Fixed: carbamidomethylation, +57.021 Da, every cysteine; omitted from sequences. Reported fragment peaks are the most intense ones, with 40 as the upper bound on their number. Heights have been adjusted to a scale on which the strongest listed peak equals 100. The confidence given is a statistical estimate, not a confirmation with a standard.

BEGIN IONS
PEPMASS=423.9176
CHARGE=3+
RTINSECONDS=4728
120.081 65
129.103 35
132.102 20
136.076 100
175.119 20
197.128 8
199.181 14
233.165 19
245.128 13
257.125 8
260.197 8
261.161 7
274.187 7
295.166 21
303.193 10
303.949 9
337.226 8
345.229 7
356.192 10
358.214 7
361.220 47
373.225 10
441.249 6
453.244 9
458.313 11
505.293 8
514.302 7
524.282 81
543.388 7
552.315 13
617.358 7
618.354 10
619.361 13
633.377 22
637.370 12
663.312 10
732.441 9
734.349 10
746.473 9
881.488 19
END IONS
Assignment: FLKPFIYSVR
Confidence in the match: 99%
Could also be: none
Modified residues: none; Molecular formula: C64H96N14O13; Calculated monoisotopic mass: 1268.7281 Da; Share of listed intensity explained: 64%; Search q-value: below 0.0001; Protein match: Collagen alpha-5(VI) chain (Col6a5, A6H584); Stretches of unproven order: F1-L2, P4-F5
Labelled peaks: immonium F 120.08; immonium Y 136.08; y1 175.12; a2 233.17; internal PF 245.13; b2 261.16; y2 274.19; internal PFI 358.21; y3 361.22; internal KPF 373.23; y7^2 441.25; y8^2 505.29; y4 524.28; y5-18 619.36; b5 633.38; y5 637.37; y7 881.49

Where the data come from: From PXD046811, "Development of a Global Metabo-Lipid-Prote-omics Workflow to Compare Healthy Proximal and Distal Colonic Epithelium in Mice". The sample was prepared from Mus musculus. The protein sample was treated with trypsin for digestion. Acquired on Q Exactive HF-X with HCD.